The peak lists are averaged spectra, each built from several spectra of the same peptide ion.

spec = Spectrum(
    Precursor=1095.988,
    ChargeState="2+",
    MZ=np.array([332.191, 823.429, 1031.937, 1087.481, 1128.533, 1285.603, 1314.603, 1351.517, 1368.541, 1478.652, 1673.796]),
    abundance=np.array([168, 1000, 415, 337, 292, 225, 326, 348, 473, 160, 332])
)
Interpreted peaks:
332.191: y3
823.429: y8
1087.481: precursor-NH3 2+
1285.603: y12
1351.517: b11-NH3
1368.541: b11
1478.652: b13-H2O
Possible sequences:
- C[Pyro-carbamidomethyl]RFMGRDEFADGASYLQGK - 0.60

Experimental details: Source species: Escherichia coli. Fragmentation type: HCD.